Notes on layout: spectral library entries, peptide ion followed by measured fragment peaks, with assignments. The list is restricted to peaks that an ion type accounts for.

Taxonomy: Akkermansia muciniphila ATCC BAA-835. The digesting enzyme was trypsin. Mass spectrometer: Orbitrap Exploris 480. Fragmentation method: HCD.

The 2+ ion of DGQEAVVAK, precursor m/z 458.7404
[101.071,0.36] imm(Q)
[129.102,0.20] y(1)-H2O
[130.086,0.09] y(1)-NH3
[145.061,0.29] a(2)
[147.113,0.32] y(1)
[155.045,0.06] b(2)-H2O
[158.092,0.04] int(GQ-CO)
[171.113,0.08] int(AV)
[171.149,0.02] int(VV-CO)
[173.056,0.33] b(2)
[186.087,0.13] int(GQ)
[199.144,0.03] int(VV)
[200.138,0.07] y(2)-H2O
[201.087,0.06] int(EA)
[201.123,0.02] y(2)-NH3
[218.150,0.64] y(2)
[258.108,0.03] int(QE)
[270.180,0.08] int(AVV)
[273.121,0.03] a(3)
[282.145,0.03] int(EAV-H2O)
[283.104,0.14] b(3)-H2O
[300.155,0.15] int(EAV)
[301.115,0.16] b(3)
[317.218,0.59] y(3)
[329.144,0.02] int(QEA)
[341.220,0.04] int(AVVA)
[363.711,0.25] y(7)-H2O 2+
[392.714,0.08] y(8)-NH3 2+
[399.224,0.08] int(EAVV)
[412.142,0.03] b(4)-H2O
[413.131,0.03] b(4)-NH3
[416.287,0.32] y(4)
[428.214,0.03] int(QEAV)
[450.229,0.02] precursor-NH3 2+
[484.172,0.04] b(5)-NH3
[487.323,0.64] y(5)
[501.192,0.05] b(5)
[583.238,0.03] b(6)-NH3
[598.355,0.18] y(6)-H2O
[600.263,0.04] b(6)
[616.366,1.00] y(6)
[727.400,0.27] y(7)-NH3
[744.425,0.13] y(7)
[784.419,0.03] y(8)-NH3
[801.444,0.03] y(8)
Confidence: high

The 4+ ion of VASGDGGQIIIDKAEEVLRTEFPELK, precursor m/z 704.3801
[101.071,0.06] imm(Q)
[120.081,0.11] imm(F)
[129.102,0.23] y(1)-H2O
[130.086,0.07] y(1)-NH3
[143.118,0.95] a(2)
[145.061,0.07] int(SG)
[147.113,0.19] y(1)
[159.076,0.06] int(AS)
[171.113,0.69] b(2)
[243.109,0.06] int(GGQ)
[258.144,0.06] b(3)
[260.088,0.07] int(SGD)
[260.197,0.31] y(2)
[358.135,0.04] int(DGGQ)
[486.294,0.17] y(4)
[633.365,0.07] y(5)
[677.373,0.04] y(17) 3+
[680.877,0.04] y(11) 2+
[699.875,0.05] precursor-H2O 4+
[700.123,0.08] precursor-NH3 4+
[700.368,0.09] precursor-NH3 4+ isotope
[715.074,0.04] y(18) 3+
[715.408,0.07] y(18) 3+ isotope
[745.394,0.05] y(12) 2+
[757.759,0.04] y(19) 3+
[767.376,0.05] b(9)-H2O
[776.765,0.05] y(20) 3+
[780.921,0.09] y(13) 2+
[795.774,0.31] y(21) 3+
[834.120,0.17] y(22) 3+
[844.965,0.17] y(14) 2+
[853.131,0.25] y(23) 3+
[863.454,0.04] y(7)
[882.135,1.00] y(24) 3+
[902.480,0.25] y(15) 2+
[905.813,0.31] y(25) 3+
[950.517,0.03] y(16)-NH3 2+
[959.022,0.46] y(16) 2+
[1015.564,0.57] y(17) 2+
[1072.111,0.31] y(18) 2+
[1136.148,0.06] y(19) 2+
[1164.634,0.03] y(20) 2+
Confidence: high

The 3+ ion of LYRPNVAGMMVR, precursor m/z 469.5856
[104.053,0.25] imm(M)
[136.076,0.11] imm(Y)
[143.118,0.11] int(VA-CO)
[158.093,0.03] y(1)-NH3
[171.113,0.13] int(VA)
[175.119,0.23] y(1)
[212.103,0.03] int(PN)
[249.161,0.06] a(2)
[257.161,0.06] y(2)-NH3
[274.187,0.05] y(2)
[320.110,0.04] int(GMM)
[322.679,0.09] b(5) 2+
[368.203,0.04] int(RPN)
[372.215,0.07] b(6) 2+
[388.202,0.03] y(3)-NH3
[398.726,0.08] b(7)-H2O 2+
[405.227,0.22] y(3)
[433.255,0.07] b(3)
[531.266,0.05] int(YRPN)
[536.268,0.14] y(4)
[557.290,0.03] y(10)-NH3 2+
[565.799,0.16] y(10) 2+
[593.289,1.00] y(5)
[616.357,0.06] a(5)
[644.351,0.67] b(5)
[647.331,0.38] y(11) 2+
[664.327,0.40] y(6)
[715.425,0.27] a(6)
[743.421,0.39] b(6)
[796.445,0.06] b(7)-H2O
[814.457,0.03] b(7)
[871.483,0.07] b(8)
[974.497,0.06] y(9)
Confidence: high

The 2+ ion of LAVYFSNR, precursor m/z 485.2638
[120.081,0.02] imm(F)
[136.075,0.10] imm(Y)
[143.117,0.04] int(AV-CO)
[157.133,0.32] a(2)
[158.093,0.01] y(1)-NH3
[171.113,0.02] int(AV)
[175.119,0.07] y(1)
[185.128,0.48] b(2)
[235.144,0.14] int(VY-CO)
[263.139,0.05] int(VY)
[272.136,0.02] y(2)-NH3
[283.145,0.02] int(YF-CO)
[284.197,0.09] b(3)
[289.162,0.02] y(2)
[311.139,0.02] int(YF)
[334.176,0.01] int(AVY)
[343.666,0.02] y(5) 2+
[359.166,0.04] y(3)-NH3
[376.194,0.15] y(3)
[505.251,0.02] y(4)-H2O
[506.233,0.03] y(4)-NH3
[523.262,0.58] y(4)
[668.315,0.02] y(5)-H2O
[669.295,0.03] y(5)-NH3
[686.325,1.00] y(5)
[785.395,0.65] y(6)
[856.432,0.29] y(7)
Confidence: high

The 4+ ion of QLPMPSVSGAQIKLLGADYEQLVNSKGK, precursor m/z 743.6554
[101.071,0.10] a(1)
[102.055,0.07] imm(E)
[104.053,0.04] imm(M)
[129.066,0.08] int(GA)
[129.102,0.22] y(1)-H2O
[136.076,0.19] imm(Y)
[157.097,0.06] int(PS-CO)
[167.082,0.05] int(PS-H2O)
[185.092,0.12] int(PS)
[201.105,0.66] int(PM-CO)
[204.134,0.09] y(2)
[214.155,1.00] a(2)
[224.139,0.20] b(2)-H2O
[225.121,0.06] b(2)-NH3
[229.100,0.36] int(PM)
[242.150,0.35] b(2)
[266.150,0.12] int(PSV-H2O)
[284.161,0.06] int(PSV)
[322.176,0.28] b(3)-NH3
[332.230,0.04] y(3)
[339.204,0.05] b(3)
[371.195,0.07] int(EQL)
[419.259,0.08] y(4)
[428.752,0.06] y(8)-NH3 2+
[452.233,0.07] b(4)-H2O
[516.284,0.05] y(5)-NH3
[533.303,0.27] y(5)
[583.315,0.07] y(10) 2+
[632.374,0.31] y(6)
[669.375,0.10] b(13) 2+
[704.861,0.06] y(13) 2+
[735.390,0.05] b(7)-H2O
[739.148,0.07] precursor-H2O 4+
[739.399,0.09] precursor-NH3 4+
[740.399,0.15] y(21) 3+
[745.460,0.21] y(7)
[761.402,0.08] y(14) 2+
[773.433,0.07] y(22) 3+
[802.450,0.06] y(23) 3+
[817.945,0.05] y(15) 2+
[834.797,0.86] y(24) 3+
[856.488,0.05] y(8)-NH3
[873.514,0.18] y(8)
[878.473,0.08] y(25) 3+
[881.985,0.07] y(16) 2+
[894.990,0.08] b(18)-H2O 2+
[895.487,0.10] b(18)-NH3 2+
[910.824,0.09] y(26) 3+
[985.530,0.05] b(19) 2+
[1002.556,0.16] y(9)
[1038.074,0.04] y(19) 2+
[1066.593,0.10] y(20) 2+
[1067.089,0.16] y(20) 2+ isotope
[1101.606,0.06] y(21)-NH3 2+
[1110.113,0.31] y(21) 2+
[1159.639,0.12] y(22) 2+
[1165.622,0.07] y(10)
[1194.650,0.04] y(23)-NH3 2+
[1203.161,0.13] y(23) 2+
[1242.676,0.04] y(24)-H2O 2+
[1243.170,0.08] y(24)-NH3 2+
[1251.684,0.47] y(24) 2+
[1280.651,0.07] y(11)
[1337.739,0.04] b(13)
[1408.712,0.17] y(13)
[1521.799,0.05] y(14)
Confidence: high